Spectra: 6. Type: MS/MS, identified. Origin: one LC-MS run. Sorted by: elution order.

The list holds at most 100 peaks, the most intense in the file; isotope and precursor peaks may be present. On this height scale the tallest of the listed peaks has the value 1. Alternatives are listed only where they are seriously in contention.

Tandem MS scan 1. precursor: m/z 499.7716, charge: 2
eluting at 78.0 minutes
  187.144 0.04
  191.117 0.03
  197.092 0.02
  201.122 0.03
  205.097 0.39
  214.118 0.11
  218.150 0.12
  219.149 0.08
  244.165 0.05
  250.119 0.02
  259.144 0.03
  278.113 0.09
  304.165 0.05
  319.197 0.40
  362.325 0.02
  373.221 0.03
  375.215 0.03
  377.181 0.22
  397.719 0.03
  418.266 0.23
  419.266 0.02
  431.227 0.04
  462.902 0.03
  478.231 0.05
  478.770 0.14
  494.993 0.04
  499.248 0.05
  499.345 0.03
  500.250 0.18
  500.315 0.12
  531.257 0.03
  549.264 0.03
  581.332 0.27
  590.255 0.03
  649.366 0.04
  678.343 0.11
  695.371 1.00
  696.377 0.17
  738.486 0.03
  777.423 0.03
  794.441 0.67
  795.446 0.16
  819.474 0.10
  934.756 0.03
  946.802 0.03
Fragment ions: {"218.150": "y(2) +AK", "319.197": "y(3) +T", "418.266": "y(4) +V", "581.332": "y(5) +Y", "695.371": "y(6) +N", "794.441": "y(7) +V", "205.097": "b(2) +GF", "304.165": "b(3) +V", "201.122": "y(2)-NH3", "678.343": "y(6)-NH3", "214.118": "internal-VN", "250.119": "internal-NY-CO", "278.113": "internal-NY", "377.181": "internal-VNY", "478.231": "internal-NYVT", "419.266": "y(4) 13C", "696.377": "y(6) 13C", "795.446": "y(7) 13C"}
Best hit: GFVNYVTAK - almost certain, 99%
Matched intensity: 75%

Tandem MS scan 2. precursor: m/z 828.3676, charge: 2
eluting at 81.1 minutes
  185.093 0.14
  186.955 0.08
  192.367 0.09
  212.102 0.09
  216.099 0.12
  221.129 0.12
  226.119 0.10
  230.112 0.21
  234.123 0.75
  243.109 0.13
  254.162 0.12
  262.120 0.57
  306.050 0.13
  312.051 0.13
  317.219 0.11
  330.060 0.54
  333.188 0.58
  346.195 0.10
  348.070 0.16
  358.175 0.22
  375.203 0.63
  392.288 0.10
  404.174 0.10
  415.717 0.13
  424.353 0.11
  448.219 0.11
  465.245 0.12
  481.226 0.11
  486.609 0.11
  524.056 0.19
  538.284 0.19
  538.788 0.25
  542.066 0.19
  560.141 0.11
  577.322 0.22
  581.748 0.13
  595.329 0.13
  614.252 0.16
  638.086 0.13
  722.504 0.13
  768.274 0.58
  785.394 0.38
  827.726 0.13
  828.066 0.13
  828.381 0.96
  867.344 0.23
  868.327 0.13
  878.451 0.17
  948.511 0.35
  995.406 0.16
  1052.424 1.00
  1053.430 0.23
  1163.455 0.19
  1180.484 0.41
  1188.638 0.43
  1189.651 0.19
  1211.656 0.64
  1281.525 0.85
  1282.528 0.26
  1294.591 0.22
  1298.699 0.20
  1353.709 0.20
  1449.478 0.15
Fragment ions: {"333.188": "y(3) +GTR", "448.219": "y(4) +N(+0.98)", "768.274": "y(6) +C(+57.02)C(+57.02)", "867.344": "y(7) +V", "995.406": "y(8) +Q", "1052.424": "y(9) +G", "1180.484": "y(10) +Q", "1281.525": "y(11) +T", "262.120": "b(2) +NF", "375.203": "b(3) +L", "1163.455": "y(10)-NH3", "581.748": "y(10)-H2O++", "358.175": "b(3)-NH3", "234.123": "a(2)", "212.102": "internal-TQ-H2O", "230.112": "internal-TQ", "1053.430": "y(9) 13C", "1282.528": "y(11) 13C"}
Best hit: NFLTQGQVC(+57.02)C(+57.02)N(+0.98)GTR - almost certain, 99%
Matched intensity: 45%

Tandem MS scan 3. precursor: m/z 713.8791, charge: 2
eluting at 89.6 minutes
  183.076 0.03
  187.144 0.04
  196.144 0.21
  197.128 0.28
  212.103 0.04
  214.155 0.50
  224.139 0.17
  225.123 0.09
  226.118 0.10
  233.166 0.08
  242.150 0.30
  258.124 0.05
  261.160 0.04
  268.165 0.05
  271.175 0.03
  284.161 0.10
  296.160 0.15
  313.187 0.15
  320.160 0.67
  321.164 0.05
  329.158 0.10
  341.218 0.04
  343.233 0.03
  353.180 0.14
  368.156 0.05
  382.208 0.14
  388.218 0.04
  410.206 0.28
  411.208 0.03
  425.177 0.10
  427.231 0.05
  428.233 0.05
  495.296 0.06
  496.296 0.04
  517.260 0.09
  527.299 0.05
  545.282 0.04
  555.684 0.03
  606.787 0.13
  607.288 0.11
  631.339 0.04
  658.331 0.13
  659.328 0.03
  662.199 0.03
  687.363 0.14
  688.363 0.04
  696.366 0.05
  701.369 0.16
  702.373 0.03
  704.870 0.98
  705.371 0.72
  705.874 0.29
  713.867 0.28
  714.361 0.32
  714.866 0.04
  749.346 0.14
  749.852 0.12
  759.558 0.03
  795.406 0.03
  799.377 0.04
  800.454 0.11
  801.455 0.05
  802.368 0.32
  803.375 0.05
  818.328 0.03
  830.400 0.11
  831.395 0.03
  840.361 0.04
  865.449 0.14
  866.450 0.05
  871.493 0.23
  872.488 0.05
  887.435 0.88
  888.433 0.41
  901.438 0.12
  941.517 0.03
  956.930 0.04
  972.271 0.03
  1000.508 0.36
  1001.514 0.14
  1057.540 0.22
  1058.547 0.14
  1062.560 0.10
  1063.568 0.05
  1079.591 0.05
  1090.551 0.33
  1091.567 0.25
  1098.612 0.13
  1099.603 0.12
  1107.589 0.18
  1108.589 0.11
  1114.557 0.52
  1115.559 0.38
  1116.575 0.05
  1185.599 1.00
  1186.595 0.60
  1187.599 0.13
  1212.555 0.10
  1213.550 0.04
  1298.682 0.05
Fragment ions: {"320.160": "y(3) +PGF", "701.369": "y(6) +RPQ", "887.435": "y(8) +GE", "1000.508": "y(9) +I", "1057.540": "y(10) +G", "1114.557": "y(11) +G", "1185.599": "y(12) +A", "1298.682": "y(13) +L", "242.150": "b(2) +QL", "313.187": "b(3) +A", "427.231": "b(5) +GG", "1107.589": "b(11)", "631.339": "b(13)++ +PG", "224.139": "b(2)-H2O", "225.123": "b(2)-NH3", "296.160": "b(3)-NH3", "353.180": "b(4)-NH3", "410.206": "b(5)-NH3", "865.449": "b(9)-NH3", "1090.551": "b(11)-NH3", "214.155": "a(2)", "1079.591": "a(11)", "704.870": "p-H2O++", "226.118": "internal-PQ", "321.164": "y(3) 13C", "411.208": "b(5)-NH3 13C", "702.373": "y(6) 13C", "705.371": "p-H2O++ 13C", "705.874": "p-H2O++ 13C2", "866.450": "b(9)-NH3 13C", "888.433": "y(8) 13C", "1001.514": "y(9) 13C", "1058.547": "y(10) 13C", "1108.589": "b(11) 13C", "1115.559": "y(11) 13C", "1186.595": "y(12) 13C", "1187.599": "y(12) 13C2"}
Best hit: QLAGGIGERPQPGF - almost certain, 99%
Matched intensity: 65%

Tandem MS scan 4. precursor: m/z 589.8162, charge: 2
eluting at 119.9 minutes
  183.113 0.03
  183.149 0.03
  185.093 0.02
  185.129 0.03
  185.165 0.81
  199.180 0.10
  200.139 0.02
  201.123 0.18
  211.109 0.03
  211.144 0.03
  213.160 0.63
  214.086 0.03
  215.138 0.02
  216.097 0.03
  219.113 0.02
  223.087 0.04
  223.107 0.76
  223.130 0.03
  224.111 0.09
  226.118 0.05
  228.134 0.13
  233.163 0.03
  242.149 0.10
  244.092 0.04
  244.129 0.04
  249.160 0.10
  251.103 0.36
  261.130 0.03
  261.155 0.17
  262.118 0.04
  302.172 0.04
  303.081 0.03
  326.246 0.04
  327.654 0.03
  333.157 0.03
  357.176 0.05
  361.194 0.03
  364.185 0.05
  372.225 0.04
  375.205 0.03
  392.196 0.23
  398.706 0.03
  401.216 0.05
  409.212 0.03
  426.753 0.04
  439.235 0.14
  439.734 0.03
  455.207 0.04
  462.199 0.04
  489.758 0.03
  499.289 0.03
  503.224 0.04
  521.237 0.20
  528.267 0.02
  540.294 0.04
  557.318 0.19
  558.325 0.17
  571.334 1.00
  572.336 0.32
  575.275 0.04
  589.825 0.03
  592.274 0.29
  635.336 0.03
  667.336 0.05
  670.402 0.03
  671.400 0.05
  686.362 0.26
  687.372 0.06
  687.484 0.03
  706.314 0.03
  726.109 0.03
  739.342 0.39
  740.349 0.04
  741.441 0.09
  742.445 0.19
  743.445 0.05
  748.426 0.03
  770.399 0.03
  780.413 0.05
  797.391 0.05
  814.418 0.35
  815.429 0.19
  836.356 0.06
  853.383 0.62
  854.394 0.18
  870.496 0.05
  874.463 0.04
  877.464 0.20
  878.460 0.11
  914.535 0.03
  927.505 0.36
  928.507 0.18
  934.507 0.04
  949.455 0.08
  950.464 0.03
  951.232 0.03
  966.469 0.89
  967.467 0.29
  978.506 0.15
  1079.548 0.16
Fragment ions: {"261.155": "y(2) +NK", "392.196": "y(3) +M", "521.237": "y(4) +E", "592.274": "y(5) +A", "739.342": "y(6) +F", "853.383": "y(7) +N", "966.469": "y(8) +L", "1079.548": "y(9) +L", "213.160": "b(2) +VL", "326.246": "b(3) +L", "244.129": "y(2)-NH3", "503.224": "y(4)-H2O", "836.356": "y(7)-NH3", "770.399": "b(7)-NH3", "185.165": "a(2)", "200.139": "internal-LN-CO", "219.113": "internal-FA", "228.134": "internal-LN", "262.118": "internal-NF", "333.157": "internal-NFA", "462.199": "internal-NFAE", "740.349": "y(6) 13C", "854.394": "y(7) 13C", "967.467": "y(8) 13C"}
Best hit: VLLNFAEMNK - almost certain, 99%
Matched intensity: 42%

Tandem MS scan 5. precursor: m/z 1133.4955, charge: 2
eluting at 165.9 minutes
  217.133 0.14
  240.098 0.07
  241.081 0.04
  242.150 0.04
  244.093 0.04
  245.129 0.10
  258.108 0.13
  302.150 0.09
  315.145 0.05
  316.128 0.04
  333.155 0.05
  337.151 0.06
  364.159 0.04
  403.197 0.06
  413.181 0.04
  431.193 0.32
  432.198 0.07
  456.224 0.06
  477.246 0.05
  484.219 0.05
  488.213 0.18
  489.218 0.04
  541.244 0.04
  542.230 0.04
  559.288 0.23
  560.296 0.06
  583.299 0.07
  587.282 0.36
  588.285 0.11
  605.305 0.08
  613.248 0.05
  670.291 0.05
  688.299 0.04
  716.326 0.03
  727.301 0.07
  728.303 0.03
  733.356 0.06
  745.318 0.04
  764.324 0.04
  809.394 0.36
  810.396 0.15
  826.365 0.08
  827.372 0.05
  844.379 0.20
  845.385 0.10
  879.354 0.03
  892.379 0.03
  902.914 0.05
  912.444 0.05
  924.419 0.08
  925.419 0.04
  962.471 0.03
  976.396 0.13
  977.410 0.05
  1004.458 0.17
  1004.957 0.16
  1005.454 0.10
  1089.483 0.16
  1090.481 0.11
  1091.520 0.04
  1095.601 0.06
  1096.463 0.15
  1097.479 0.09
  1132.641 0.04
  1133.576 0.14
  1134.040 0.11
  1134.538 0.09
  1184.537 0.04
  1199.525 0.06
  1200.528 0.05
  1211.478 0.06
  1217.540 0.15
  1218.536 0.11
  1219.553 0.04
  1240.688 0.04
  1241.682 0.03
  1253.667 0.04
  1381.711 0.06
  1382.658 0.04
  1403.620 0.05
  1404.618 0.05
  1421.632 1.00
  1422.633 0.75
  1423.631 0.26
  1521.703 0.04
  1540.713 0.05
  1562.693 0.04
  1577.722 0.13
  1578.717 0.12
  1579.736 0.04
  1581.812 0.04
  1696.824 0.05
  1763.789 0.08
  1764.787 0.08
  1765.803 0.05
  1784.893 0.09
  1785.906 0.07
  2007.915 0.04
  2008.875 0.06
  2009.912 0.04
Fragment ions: {"333.155": "y(2) +QW", "583.299": "y(4) +HI", "809.394": "y(6) +PE", "924.419": "y(7) +D", "1096.463": "y(9) +GD", "1421.632": "y(12) +PLD", "1577.722": "y(14) +GV", "1763.789": "y(16) +GE", "2007.915": "y(18) +PF", "1004.458": "y(18)++", "258.108": "b(2) +EQ", "688.299": "b(6)", "745.318": "b(7) +G", "844.379": "b(8) +V", "315.145": "y(2)-H2O", "316.128": "y(2)-NH3", "1403.620": "y(12)-H2O", "1404.618": "y(12)-NH3", "240.098": "b(2)-H2O", "241.081": "b(2)-NH3", "337.151": "b(3)-H2O", "484.219": "b(4)-H2O", "541.244": "b(5)-H2O", "542.230": "b(5)-NH3", "670.291": "b(6)-H2O", "727.301": "b(7)-H2O", "826.365": "b(8)-H2O", "217.133": "internal-PF-CO", "242.150": "internal-IQ", "244.093": "internal-GEG", "245.129": "internal-PF", "302.150": "internal-PFG", "364.159": "internal-PEH", "431.193": "internal-PFGE", "477.246": "internal-PEHI", "488.213": "internal-PFGEG", "587.282": "internal-PFGEGV", "605.305": "internal-PEHIQ", "613.248": "internal-PLDGDD", "432.198": "internal-PFGE 13C", "489.218": "internal-PFGEG 13C", "588.285": "internal-PFGEGV 13C", "728.303": "b(7)-H2O 13C", "810.396": "y(6) 13C", "827.372": "b(8)-H2O 13C", "845.385": "b(8) 13C", "925.419": "y(7) 13C", "1004.957": "y(18)++ 13C", "1005.454": "y(18)++ 13C2", "1422.633": "y(12) 13C", "1423.631": "y(12) 13C2", "1578.717": "y(14) 13C", "1764.787": "y(16) 13C", "1765.803": "y(16) 13C2"}
Best hit: EQPFGEGVPLDGDDPEHIQW as its M+1 isotope - highly likely, 90%
Matched intensity: 69%

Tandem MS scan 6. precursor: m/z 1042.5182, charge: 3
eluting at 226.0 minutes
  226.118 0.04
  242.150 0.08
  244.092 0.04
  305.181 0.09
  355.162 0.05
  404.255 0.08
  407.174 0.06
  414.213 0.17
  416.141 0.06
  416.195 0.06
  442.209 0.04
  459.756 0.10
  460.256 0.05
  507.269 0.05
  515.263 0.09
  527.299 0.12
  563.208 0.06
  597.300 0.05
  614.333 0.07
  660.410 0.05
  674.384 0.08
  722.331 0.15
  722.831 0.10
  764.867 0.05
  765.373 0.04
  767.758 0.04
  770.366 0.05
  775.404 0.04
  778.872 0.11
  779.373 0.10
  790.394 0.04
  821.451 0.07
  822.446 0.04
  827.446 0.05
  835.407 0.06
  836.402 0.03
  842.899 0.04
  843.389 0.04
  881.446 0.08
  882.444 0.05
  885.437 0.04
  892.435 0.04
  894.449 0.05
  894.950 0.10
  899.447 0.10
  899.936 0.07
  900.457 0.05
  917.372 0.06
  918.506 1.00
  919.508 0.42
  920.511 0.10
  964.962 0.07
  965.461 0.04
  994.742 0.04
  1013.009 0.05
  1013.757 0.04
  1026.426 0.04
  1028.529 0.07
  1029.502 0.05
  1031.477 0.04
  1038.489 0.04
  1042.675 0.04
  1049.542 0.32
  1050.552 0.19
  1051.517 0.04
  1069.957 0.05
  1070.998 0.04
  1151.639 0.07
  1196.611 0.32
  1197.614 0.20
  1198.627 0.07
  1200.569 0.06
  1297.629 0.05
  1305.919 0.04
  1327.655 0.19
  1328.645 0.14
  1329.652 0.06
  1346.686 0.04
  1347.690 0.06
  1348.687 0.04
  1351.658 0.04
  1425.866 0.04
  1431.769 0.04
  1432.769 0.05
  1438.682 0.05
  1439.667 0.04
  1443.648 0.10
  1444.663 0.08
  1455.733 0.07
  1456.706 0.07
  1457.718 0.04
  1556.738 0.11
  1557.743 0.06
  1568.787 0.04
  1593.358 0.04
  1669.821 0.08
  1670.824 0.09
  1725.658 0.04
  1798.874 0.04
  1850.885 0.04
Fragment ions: {"305.181": "y(3) +SAK", "404.255": "y(4) +V", "674.384": "y(7) +GNV", "821.451": "y(8) +F", "918.506": "y(9) +P", "459.756": "y(9)++", "1049.542": "y(10) +M", "1196.611": "y(11) +F", "1327.655": "y(12) +M", "1568.787": "y(14) +LQ", "414.213": "b(3) +IYH", "527.299": "b(4) +L", "881.446": "b(7) +PQE", "1028.529": "b(8) +F", "1200.569": "b(10) +GD", "1443.648": "b(12) +QD", "722.331": "b(12)++", "1556.738": "b(13) +L", "778.872": "b(13)++", "1669.821": "b(14) +L", "835.407": "b(14)++", "899.447": "b(15)++ +Q", "964.962": "b(16)++ +M", "1038.489": "b(17)++ +F", "1438.682": "y(13)-NH3", "770.366": "b(13)-NH3++", "1029.502": "b(17)-H2O++", "226.118": "internal-PQ", "242.150": "internal-LQ", "244.092": "internal-DQ", "355.162": "internal-PQE", "407.174": "internal-QMF", "416.141": "internal-GDQD", "416.195": "internal-PFGN", "515.263": "internal-PFGNV", "614.333": "internal-PFGNVV", "460.256": "y(9)++ 13C", "722.831": "b(12)++ 13C", "779.373": "b(13)++ 13C", "882.444": "b(7) 13C", "919.508": "y(9) 13C", "920.511": "y(9) 13C2", "965.461": "b(16)++ 13C", "1050.552": "y(10) 13C", "1197.614": "y(11) 13C", "1198.627": "y(11) 13C2", "1444.663": "b(12) 13C", "1557.743": "b(13) 13C", "1670.824": "b(14) 13C"}
Best hit: IYHLPQEFGDQDLLQMFMPFGNVVSAK as its M+1 isotope - highly likely, 90%
Matched intensity: 70%

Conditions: organism=Homo sapiens. Recorded for this sample: material: cell lysate tryptic digest; method: 1D RP UHPLC-MS/MS, 240 min gradient. Which fragmentation method? HCD.